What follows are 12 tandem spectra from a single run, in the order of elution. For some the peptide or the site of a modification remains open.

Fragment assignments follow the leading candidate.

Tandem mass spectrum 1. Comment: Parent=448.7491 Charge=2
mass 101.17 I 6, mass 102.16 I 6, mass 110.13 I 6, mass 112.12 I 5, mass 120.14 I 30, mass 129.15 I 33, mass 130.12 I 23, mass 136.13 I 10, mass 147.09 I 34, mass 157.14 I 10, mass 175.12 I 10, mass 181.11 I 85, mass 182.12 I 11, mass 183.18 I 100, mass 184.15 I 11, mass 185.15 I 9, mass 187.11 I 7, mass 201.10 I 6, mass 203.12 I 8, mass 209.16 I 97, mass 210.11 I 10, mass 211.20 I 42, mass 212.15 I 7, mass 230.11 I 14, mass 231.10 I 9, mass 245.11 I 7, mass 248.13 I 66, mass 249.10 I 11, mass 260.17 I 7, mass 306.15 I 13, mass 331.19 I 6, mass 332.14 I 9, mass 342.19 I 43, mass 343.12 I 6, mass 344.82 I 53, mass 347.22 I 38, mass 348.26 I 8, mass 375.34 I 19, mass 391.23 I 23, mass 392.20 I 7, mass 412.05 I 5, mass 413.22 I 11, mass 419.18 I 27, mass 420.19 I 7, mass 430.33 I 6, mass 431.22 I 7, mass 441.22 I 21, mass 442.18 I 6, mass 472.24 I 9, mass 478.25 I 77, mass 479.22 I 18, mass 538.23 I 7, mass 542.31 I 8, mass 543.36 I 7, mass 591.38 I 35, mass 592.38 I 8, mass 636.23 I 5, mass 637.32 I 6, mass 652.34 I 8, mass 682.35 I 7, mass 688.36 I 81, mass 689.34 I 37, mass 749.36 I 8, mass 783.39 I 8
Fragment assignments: 147.09 -> y1 +K; 248.13 -> y2 +T; 347.22 -> y3 +V; 478.25 -> y4 +M; 591.38 -> y5 +I; 688.36 -> y6 +P; 344.82 -> y6 2+; 209.16 -> b2 +E(-18.01)P; 306.15 -> b3 +P; 419.18 -> b4 +I; 129.15 -> y1-H2O; 230.11 -> y2-H2O; 181.11 -> a2; 391.23 -> a4; 420.19 -> b4 13C; 479.22 -> y4 13C; 592.38 -> y5 13C; 689.34 -> y6 13C
Putative IDs:
1. E(-18.01)PPIMVTK (confidence 0.90)
Mods: dehydration on E1
Source protein: Myosin-binding protein C, slow-type (MYBPC1, Q00872)

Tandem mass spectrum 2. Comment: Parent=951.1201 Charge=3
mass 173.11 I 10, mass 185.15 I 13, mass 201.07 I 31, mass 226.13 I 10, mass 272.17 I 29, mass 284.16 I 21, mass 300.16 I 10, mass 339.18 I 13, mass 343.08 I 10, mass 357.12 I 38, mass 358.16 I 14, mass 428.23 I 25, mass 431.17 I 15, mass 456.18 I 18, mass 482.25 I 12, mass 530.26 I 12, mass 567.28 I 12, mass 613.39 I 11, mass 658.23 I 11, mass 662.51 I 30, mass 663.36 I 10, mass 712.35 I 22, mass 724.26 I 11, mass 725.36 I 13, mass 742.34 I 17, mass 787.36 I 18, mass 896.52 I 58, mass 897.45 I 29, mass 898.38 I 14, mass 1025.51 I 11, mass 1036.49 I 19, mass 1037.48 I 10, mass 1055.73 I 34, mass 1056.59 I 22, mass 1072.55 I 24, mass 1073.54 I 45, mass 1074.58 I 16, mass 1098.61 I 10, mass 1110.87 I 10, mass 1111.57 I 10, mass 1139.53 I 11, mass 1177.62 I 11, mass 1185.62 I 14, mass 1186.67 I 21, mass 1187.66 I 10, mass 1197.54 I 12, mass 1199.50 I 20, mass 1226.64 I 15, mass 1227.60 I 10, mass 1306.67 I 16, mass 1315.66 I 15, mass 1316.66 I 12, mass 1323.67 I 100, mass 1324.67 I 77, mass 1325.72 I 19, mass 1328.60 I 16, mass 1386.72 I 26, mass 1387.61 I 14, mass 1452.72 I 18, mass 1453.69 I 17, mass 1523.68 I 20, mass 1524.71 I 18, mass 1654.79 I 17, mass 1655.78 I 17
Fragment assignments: 284.16 -> y2 +HK; 431.17 -> y3 +F; 712.35 -> y6 +PAL; 896.52 -> y8 +PS; 1025.51 -> y9 +E; 1139.53 -> y10 +N; 1226.64 -> y11 +S; 1323.67 -> y12 +P; 662.51 -> y12 2+; 1452.72 -> y13 +E; 1523.68 -> y14 +A; 1654.79 -> y15 +M; 1055.73 -> y19 2+; 201.07 -> b2 +EA; 272.17 -> b3 +A; 613.39 -> b6 +LNN; 742.34 -> b7 +Q(+0.98); 1098.61 -> b10 +PMQ; 1197.54 -> b11 +V; 1328.60 -> b12 +M; 1306.67 -> y12-NH3; 482.25 -> b5-NH3; 724.26 -> b7-H2O; 725.36 -> b7-NH3; 173.11 -> a2; 357.12 -> y6 2+ or a4; 897.45 -> y8 13C; 1227.60 -> y11 13C; 1324.67 -> y12 13C; 1453.69 -> y13 13C; 1524.71 -> y14 13C; 1655.78 -> y15 13C
Putative IDs:
1. EAALNNQ(+0.98)PMQVMAEPSNEPSPALFHK (confidence 0.60)
2. EAALN(+0.98)NQPMQVMAEPSNEPSPALFHK (confidence 0.25)
3. EAALNN(+0.98)QPMQVMAEPSNEPSPALFHK (confidence 0.05)
The fragments leave the site open.
Source protein: Histone-lysine N-methyltransferase SMYD1 (SMYD1, Q8NB12)

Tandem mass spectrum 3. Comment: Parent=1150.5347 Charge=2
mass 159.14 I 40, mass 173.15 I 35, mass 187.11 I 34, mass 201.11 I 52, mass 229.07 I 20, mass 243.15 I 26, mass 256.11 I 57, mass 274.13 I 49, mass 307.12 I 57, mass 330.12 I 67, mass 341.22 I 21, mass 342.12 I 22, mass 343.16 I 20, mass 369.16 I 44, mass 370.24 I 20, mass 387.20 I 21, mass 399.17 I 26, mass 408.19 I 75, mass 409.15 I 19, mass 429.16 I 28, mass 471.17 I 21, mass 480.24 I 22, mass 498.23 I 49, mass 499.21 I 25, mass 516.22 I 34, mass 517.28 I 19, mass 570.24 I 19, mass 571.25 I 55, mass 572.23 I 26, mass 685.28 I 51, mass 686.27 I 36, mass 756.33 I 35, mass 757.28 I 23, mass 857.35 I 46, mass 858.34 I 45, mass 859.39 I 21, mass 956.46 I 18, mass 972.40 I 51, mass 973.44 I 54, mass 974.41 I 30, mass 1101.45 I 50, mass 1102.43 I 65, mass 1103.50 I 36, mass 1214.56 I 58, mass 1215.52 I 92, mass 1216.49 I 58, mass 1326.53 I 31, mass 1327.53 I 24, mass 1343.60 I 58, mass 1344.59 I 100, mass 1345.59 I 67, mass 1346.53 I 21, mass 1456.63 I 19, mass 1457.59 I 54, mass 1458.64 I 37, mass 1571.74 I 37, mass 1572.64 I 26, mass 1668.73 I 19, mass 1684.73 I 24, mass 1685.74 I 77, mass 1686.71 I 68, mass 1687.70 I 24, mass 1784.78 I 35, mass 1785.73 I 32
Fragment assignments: 307.12 -> y2 +C(+57.02)K; 408.19 -> y3 +T; 571.25 -> y4 +Y; 757.28 -> y6 +AN(+0.98); 973.44 -> y8 +DT; 1102.43 -> y9 +E; 1215.52 -> y10 +L; 1344.59 -> y11 +E; 1457.59 -> y12 +L; 1571.74 -> y13 +N; 1685.74 -> y14 +N; 1784.78 -> y15 +V; 187.11 -> b2 +SV; 274.13 -> b3 +S; 387.20 -> b4 +L; 516.22 -> b5 +E; 956.46 -> b9; 1668.73 -> y14-NH3; 256.11 -> b3-H2O; 369.16 -> b4-H2O; 498.23 -> b5-H2O; 159.14 -> a2; 409.15 -> y3 13C; 572.23 -> y4 13C; 974.41 -> y8 13C; 1103.50 -> y9 13C; 1216.49 -> y10 13C; 1345.59 -> y11 13C; 1458.64 -> y12 13C; 1572.64 -> y13 13C; 1686.71 -> y14 13C; 1785.73 -> y15 13C
Putative IDs:
1. SVSLEVNNLELEDTAN(+0.98)YTC(+57.02)K (confidence 0.70)
2. SVSLEVN(+0.98)NLELEDTANYTC(+57.02)K (confidence 0.05)
3. SVSLEVNN(+0.98)LELEDTANYTC(+57.02)K (confidence 0.05)
4. other (confidence 0.20)
The fragments leave the site open.

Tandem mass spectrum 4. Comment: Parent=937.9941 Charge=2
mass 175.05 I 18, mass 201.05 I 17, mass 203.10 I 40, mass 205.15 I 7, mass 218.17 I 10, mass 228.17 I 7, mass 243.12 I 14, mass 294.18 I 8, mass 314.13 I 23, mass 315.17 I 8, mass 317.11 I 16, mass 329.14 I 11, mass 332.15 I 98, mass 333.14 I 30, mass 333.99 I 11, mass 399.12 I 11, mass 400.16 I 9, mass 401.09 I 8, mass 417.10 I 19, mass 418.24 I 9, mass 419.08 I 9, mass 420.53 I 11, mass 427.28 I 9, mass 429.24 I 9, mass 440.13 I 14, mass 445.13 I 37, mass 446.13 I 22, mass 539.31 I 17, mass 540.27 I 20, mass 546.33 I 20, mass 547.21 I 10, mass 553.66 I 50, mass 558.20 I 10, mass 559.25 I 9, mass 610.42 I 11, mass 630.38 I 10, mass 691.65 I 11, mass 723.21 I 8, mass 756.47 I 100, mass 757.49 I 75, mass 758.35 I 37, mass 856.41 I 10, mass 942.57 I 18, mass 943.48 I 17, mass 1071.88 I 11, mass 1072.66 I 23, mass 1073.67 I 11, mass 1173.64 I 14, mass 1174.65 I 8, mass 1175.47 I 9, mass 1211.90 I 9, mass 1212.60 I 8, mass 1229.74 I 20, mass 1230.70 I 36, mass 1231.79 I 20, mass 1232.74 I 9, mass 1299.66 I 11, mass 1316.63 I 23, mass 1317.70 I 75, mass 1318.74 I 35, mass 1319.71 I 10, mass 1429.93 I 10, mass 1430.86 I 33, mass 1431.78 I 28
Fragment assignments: 218.17 -> y2 +AK; 317.11 -> y3 +V; 757.49 -> y7; 856.41 -> y8 +V; 1072.66 -> y10 +ES; 1173.64 -> y11 +T; 1230.70 -> y12 +G; 1317.70 -> y13 +S; 1430.86 -> y14 +L; 203.10 -> b2 +MA; 332.15 -> b3 +E; 445.13 -> b4 +I; 558.20 -> b5 +L; 201.05 -> y2-NH3; 429.24 -> y4-NH3; 1299.66 -> y13-H2O; 314.13 -> b3-H2O; 427.28 -> b4-H2O; 540.27 -> b5-H2O; 175.05 -> a2; 758.35 -> y7 13C; 1073.67 -> y10 13C; 1174.65 -> y11 13C; 1231.79 -> y12 13C; 1318.74 -> y13 13C; 1431.78 -> y14 13C
Putative IDs:
1. MAEILSGTESVPLTQ(+0.98)VAK (confidence 0.99)
Mods: deamidation on Q15
Source protein: Titin (TTN, Q8WZ42)

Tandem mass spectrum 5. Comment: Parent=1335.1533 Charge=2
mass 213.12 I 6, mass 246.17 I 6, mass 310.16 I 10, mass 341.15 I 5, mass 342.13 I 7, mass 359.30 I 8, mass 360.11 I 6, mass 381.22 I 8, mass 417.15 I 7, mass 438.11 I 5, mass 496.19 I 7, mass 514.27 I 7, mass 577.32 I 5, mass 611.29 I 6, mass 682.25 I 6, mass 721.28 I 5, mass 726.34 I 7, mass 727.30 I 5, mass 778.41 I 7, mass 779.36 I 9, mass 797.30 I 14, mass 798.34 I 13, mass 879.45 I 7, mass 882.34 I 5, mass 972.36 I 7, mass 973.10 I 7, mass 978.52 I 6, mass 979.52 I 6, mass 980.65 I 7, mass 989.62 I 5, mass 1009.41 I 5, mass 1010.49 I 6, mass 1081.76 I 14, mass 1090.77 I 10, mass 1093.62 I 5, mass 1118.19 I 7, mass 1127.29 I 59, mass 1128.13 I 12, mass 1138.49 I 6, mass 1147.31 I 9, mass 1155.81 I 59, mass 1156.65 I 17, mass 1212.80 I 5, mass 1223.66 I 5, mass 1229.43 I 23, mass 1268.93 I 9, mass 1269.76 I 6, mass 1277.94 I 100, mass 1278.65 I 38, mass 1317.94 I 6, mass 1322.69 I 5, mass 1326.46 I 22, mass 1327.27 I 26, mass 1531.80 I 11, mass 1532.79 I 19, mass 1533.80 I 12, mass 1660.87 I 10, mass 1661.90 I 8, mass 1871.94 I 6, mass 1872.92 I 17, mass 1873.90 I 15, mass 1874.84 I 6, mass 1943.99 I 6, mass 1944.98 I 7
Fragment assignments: no ion series assigned
Putative IDs: unidentified

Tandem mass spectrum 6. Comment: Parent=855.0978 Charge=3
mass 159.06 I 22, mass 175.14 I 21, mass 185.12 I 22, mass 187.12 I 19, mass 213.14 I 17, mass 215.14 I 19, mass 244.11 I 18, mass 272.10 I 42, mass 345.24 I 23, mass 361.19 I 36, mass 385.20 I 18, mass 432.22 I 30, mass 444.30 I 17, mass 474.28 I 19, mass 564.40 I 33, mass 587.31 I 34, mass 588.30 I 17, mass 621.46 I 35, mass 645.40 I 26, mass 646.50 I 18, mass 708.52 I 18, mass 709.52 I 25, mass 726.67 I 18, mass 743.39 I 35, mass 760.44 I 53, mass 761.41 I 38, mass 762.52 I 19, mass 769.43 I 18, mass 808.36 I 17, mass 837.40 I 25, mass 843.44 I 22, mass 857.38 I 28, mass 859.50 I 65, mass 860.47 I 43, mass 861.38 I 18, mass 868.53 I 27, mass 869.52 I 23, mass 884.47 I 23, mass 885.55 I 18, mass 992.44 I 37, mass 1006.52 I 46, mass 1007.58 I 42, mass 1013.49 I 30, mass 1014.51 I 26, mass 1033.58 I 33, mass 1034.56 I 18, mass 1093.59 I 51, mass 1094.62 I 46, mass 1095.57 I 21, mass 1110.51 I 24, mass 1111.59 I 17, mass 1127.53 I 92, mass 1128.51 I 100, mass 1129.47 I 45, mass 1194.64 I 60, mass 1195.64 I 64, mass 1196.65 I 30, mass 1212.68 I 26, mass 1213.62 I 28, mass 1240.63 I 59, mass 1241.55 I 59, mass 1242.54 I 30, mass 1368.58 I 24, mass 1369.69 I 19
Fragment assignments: 361.19 -> y3 +TLK; 432.22 -> y4 +A; 645.40 -> y6 +NV; 760.44 -> y7 +D; 859.50 -> y8 +V; 1006.52 -> y9 +F; 1093.59 -> y10 +S; 1194.64 -> y11 +T; 1033.58 -> y18 2+; 272.10 -> b3 +DGV; 385.20 -> b4 +L; 769.43 -> b7 +LRD; 884.47 -> b8 +D; 1013.49 -> b9 +E; 1128.51 -> b10 +N(+0.98); 1241.55 -> b11 +L; 621.46 -> b11 2+; 743.39 -> y7-NH3; 709.52 -> y13-H2O 2+; 1110.51 -> b10-H2O; 244.11 -> a3; 860.47 -> y8 13C; 1111.59 -> b10-H2O 13C; 1129.47 -> b10 13C; 1242.54 -> b11 13C
Putative IDs:
1. DGVLLRDDEN(+0.98)LQTSFVDNVATLK (confidence 0.45)
2. DGVLLRDDENLQ(+0.98)TSFVDNVATLK (confidence 0.30)
3. DGVLLRDDENLQTSFVDN(+0.98)VATLK (confidence 0.15)
The fragments leave the site open.
Source protein: Titin (TTN, Q8WZ42)

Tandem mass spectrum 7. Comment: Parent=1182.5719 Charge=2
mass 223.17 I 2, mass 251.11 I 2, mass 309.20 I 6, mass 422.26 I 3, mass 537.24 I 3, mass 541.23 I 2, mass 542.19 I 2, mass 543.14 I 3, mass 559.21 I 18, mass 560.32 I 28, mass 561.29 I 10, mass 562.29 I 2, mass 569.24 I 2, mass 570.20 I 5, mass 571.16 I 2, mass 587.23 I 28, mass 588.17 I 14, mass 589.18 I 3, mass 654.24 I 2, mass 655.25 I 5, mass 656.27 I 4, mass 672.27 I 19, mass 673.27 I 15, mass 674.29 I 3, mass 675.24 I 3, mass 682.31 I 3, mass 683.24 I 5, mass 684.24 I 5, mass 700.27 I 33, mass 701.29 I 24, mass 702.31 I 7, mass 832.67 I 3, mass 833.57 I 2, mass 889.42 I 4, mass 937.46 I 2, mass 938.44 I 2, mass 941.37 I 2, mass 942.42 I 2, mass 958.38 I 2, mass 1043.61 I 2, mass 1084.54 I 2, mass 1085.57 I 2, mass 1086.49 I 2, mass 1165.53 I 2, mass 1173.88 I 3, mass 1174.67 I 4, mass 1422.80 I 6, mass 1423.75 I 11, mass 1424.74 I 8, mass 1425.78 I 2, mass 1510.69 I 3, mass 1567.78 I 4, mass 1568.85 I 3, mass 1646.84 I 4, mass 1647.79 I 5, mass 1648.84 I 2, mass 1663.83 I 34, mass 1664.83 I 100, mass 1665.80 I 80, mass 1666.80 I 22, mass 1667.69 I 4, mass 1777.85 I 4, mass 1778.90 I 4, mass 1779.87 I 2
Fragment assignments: 560.32 -> y5; 937.46 -> y8 +YVD; 1084.54 -> y9 +F; 1423.75 -> y12 +PLQ(+0.98); 1510.69 -> y13 +S; 1567.78 -> y14 +G; 1664.83 -> y15 +P; 1777.85 -> y16 +I; 889.42 -> y16 2+; 587.23 -> b5; 700.27 -> b6 +I; 941.37 -> b9 +PGS; 938.44 -> b17 2+; 1646.84 -> y15-H2O; 1647.79 -> y15-NH3; 569.24 -> b5-H2O; 570.20 -> b5-NH3; 682.31 -> b6-H2O; 683.24 -> b6-NH3; 251.11 -> a2; 422.26 -> a4; 559.21 -> a5; 672.27 -> a6; 561.29 -> y5 13C; 571.16 -> b5-NH3 13C; 588.17 -> b5 13C; 942.42 -> b9 13C; 1424.74 -> y12 13C; 1568.85 -> y14 13C; 1648.84 -> y15-NH3 13C; 1665.80 -> y15 13C; 1778.90 -> y16 13C
Putative IDs:
1. YDGNHIPGSPLQ(+0.98)FYVDAINSR (confidence 0.90)
Mods: deamidation on Q12
Source protein: Filamin-C (FLNC, Q14315)

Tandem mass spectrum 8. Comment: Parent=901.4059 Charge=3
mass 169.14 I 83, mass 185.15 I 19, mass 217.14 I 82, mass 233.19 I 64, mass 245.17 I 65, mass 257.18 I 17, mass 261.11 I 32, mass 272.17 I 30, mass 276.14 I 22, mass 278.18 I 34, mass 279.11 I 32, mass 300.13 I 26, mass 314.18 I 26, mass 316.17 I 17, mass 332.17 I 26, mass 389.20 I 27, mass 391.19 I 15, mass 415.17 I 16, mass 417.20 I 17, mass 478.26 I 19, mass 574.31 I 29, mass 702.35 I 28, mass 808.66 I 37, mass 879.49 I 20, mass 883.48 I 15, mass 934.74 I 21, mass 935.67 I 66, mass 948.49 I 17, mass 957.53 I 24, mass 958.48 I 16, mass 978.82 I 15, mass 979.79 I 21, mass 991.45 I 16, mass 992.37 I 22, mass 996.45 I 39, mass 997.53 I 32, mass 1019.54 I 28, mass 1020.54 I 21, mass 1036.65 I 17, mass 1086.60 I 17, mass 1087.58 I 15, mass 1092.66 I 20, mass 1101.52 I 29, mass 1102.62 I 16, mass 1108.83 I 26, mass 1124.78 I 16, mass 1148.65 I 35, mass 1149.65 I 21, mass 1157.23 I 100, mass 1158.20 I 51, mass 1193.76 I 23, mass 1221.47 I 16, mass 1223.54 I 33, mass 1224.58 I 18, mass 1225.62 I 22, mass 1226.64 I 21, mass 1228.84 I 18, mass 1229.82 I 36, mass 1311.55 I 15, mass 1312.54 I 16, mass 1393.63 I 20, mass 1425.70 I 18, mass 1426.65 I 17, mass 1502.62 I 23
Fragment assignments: 574.31 -> y5; 702.35 -> y6 +K; 948.49 -> y8 +FV; 1019.54 -> y9 +A; 1148.65 -> y10 +E; 1311.55 -> y11 +Y; 1425.70 -> y12 +N; 935.67 -> y16 2+; 1036.65 -> y18 2+ +DS; 1193.76 -> y21 2+ +GQE; 245.17 -> b2 +LM; 316.17 -> b3 +A; 991.45 -> b18-H2O 2+; 217.14 -> a2; 1020.54 -> y9 13C; 1149.65 -> y10 13C; 1426.65 -> y12 13C
Putative IDs:
1. LMAGQEDSNGC(+57.02)INYEAFVKHIMSS via the M+1 peak (confidence 0.35)
2. LMAGQEDSN(+0.98)GC(+57.02)INYEAFVKHIMSS (confidence 0.30)
3. LMAGQEDSNGC(+57.02)IN(+0.98)YEAFVKHIMSS (confidence 0.05)
4. other (confidence 0.30)

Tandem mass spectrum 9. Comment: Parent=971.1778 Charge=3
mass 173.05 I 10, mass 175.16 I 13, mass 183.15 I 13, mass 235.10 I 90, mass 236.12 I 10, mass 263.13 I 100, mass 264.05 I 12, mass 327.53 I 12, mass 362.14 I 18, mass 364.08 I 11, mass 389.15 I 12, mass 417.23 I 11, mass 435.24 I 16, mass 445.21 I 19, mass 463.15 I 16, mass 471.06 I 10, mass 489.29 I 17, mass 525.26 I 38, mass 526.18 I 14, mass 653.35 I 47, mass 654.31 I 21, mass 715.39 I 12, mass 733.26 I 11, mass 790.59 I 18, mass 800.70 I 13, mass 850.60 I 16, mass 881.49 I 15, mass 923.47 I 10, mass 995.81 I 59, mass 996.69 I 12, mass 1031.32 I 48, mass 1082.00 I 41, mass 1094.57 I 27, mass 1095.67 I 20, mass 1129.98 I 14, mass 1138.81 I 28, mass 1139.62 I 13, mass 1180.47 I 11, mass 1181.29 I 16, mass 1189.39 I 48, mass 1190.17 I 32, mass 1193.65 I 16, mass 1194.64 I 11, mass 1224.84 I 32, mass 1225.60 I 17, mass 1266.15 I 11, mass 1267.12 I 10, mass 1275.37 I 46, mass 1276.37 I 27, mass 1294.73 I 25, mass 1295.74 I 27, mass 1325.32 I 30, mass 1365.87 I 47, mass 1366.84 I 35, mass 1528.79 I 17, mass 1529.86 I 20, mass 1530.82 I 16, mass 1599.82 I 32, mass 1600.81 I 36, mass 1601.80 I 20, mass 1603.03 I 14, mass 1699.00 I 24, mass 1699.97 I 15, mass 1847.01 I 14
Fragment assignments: 175.16 -> y1 +R; 525.26 -> y5; 653.35 -> y6 +K; 881.49 -> y8 +LD; 1295.74 -> y12; 1529.86 -> y14 +YA; 1600.81 -> y15 +A; 1847.01 -> y17 +FV; 995.81 -> y19 2+ +GS; 1031.32 -> y20 2+ +A; 1082.00 -> y21 2+ +T; 1189.39 -> y23 2+ +TN; 1224.84 -> y24 2+ +A; 1275.37 -> y25 2+ +T; 1325.32 -> y26 2+ +V; 263.13 -> b2 +YV; 362.14 -> b3 +V; 463.15 -> b4 +T; 1365.87 -> y27-H2O 2+; 445.21 -> b4-H2O; 235.10 -> a2; 435.24 -> a4; 850.60 -> y16 2+ or b17-H2O 2+; 526.18 -> y5 13C; 654.31 -> y6 13C; 1530.82 -> y14 13C; 1601.80 -> y15 13C
Putative IDs:
1. YVVTATNTAGSFVAYATVN(+0.98)VLDKPGPVR (confidence 0.45)
2. YVVTATN(+0.98)TAGSFVAYATVNVLDKPGPVR (confidence 0.30)
3. other (confidence 0.25)
The fragments leave the site open.

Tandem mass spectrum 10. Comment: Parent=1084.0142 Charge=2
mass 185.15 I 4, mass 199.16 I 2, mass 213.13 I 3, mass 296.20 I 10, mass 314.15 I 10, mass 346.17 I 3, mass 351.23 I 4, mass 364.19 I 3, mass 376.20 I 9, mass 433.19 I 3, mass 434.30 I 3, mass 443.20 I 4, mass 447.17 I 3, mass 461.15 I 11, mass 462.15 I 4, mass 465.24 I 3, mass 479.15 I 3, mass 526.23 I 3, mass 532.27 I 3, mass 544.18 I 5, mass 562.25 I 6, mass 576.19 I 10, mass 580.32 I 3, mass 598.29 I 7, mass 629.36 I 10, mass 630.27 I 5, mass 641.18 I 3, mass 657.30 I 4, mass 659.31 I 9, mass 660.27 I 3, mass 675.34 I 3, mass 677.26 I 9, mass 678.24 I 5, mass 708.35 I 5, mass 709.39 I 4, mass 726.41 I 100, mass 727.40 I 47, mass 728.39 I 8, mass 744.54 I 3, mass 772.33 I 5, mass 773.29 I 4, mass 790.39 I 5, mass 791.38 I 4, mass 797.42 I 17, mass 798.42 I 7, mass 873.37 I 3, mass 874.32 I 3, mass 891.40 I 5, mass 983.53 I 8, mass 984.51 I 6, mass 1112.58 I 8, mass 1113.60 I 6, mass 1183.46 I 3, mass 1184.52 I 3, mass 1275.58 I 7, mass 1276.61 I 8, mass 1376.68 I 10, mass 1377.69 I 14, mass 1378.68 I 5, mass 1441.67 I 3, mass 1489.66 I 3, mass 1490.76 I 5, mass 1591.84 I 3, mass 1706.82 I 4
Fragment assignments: no ion series assigned
Putative IDs: unassigned

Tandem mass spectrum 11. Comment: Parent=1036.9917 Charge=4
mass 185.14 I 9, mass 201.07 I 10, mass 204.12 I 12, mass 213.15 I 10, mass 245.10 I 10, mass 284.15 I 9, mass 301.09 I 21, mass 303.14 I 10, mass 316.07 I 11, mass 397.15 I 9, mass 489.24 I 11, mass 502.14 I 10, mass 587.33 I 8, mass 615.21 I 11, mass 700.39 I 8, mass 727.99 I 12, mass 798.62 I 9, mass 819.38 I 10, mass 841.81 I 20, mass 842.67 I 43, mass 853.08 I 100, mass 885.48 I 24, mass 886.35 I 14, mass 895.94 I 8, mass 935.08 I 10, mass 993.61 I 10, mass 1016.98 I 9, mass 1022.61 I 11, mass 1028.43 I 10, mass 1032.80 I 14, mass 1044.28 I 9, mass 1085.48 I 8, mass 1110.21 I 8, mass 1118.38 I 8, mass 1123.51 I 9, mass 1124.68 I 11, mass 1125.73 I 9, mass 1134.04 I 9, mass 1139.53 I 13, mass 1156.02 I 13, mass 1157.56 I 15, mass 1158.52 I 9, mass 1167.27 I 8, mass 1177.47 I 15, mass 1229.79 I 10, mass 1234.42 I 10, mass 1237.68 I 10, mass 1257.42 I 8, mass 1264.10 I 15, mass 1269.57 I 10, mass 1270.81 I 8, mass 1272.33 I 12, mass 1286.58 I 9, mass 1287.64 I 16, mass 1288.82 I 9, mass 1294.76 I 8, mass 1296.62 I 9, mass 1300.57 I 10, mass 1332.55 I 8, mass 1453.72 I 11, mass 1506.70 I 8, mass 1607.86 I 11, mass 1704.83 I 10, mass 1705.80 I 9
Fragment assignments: 204.12 -> y2 +GK; 303.14 -> y3 +V; 489.24 -> y4 +W; 245.10 -> y4 2+; 885.48 -> y8; 1022.61 -> y9 +H; 1123.51 -> y10 +T; 1286.58 -> y11 +Y; 1139.53 -> y20 2+; 1264.10 -> y22 2+ +HI; 1234.42 -> y35 3+; 201.07 -> b2 +AE; 316.07 -> b3 +D; 502.14 -> b5 +EG; 615.21 -> b6 +I; 935.08 -> b19 2+; 1269.57 -> y11-NH3; 1032.80 -> p-H2O 4+; 886.35 -> y8 13C
Putative IDs:
1. AEDEGIICVEGM(+15.99)AGGAVHIDYNCVPSVIYTHPEVAWVGK (confidence 0.90)
Mods: oxidation on M12
Source protein: Dihydrolipoyl dehydrogenase, mitochondrial (DLD, P09622)

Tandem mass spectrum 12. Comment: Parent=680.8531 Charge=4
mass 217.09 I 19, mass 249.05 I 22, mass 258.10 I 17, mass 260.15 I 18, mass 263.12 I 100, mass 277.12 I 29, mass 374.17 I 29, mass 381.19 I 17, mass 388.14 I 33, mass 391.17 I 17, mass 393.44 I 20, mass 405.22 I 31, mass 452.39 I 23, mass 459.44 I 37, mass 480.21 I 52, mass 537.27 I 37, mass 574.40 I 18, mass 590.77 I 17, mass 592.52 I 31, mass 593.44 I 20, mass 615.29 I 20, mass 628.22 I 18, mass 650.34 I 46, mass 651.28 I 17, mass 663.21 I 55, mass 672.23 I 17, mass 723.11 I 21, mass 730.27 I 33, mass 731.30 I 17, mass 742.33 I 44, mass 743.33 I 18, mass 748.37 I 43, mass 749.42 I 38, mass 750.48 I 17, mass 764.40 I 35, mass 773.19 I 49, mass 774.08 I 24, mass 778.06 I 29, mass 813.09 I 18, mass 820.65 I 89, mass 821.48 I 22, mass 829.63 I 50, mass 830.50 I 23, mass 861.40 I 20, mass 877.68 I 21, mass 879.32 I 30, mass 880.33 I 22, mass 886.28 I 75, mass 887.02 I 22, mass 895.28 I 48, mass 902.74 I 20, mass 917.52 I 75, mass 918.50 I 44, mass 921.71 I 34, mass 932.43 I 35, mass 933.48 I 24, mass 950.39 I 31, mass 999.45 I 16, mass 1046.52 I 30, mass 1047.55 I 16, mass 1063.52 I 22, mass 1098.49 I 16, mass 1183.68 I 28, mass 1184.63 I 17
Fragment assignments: 260.15 -> y2 +LK; 374.17 -> y3 +N; 537.27 -> y4 +Y; 650.34 -> y5 +L; 749.42 -> y6 +V; 917.52 -> y8 +PA; 459.44 -> y8 2+; 1046.52 -> y9 +E; 1183.68 -> y10 +H; 592.52 -> y10 2+; 773.19 -> y13 2+ +TFL; 829.63 -> y14 2+ +L; 895.28 -> y15 2+ +M; 263.12 -> b2 +FD; 391.17 -> b3 +K; 615.29 -> b5 +IE(-18.01); 730.27 -> b6 +D; 861.40 -> b7 +M; 932.43 -> b8 +A; 1063.52 -> b9 +M; 902.74 -> b15 2+; 651.28 -> y5 13C; 731.30 -> b6 13C; 750.48 -> y6 13C; 918.50 -> y8 13C; 933.48 -> b8 13C; 1047.55 -> y9 13C; 1184.63 -> y10 13C
Putative IDs:
1. FDKIE(-18.01)DMAMLTFLHEPAVLYNLK (confidence 0.20)
2. FDKIEDMAMLT(-18.01)FLHEPAVLYNLK (confidence 0.20)
3. FDKIED(-18.01)MAMLTFLHEPAVLYNLK (confidence 0.15)
4. FD(-18.01)KIEDMAMLTFLHEPAVLYNLK (confidence 0.10)
5. other (confidence 0.35)
The fragments leave the site open.

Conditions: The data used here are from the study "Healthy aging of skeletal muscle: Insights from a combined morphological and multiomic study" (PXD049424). Sampled organism(s): Homo sapiens. Cryosections lysed in SDS buffer with sonication, reduced (TCEP), alkylated (IAA), S-Trap trypsin digestion; nano-LC C18 120 min gradient, DIA acquisition on Orbitrap with iRT standards; MaxQuant library-based LFQ. Sample conditions: material: skeletal muscle biopsy; clinical group: healthy (no neuromuscular disorder); extract: whole tissue protein lysate, tryptic digest. The peptides result from digestion with trypsin. The fragmentation method was HCD, and the measurements were made on Orbitrap Fusion Lumos. Fragment tolerance: 0.5 m/z.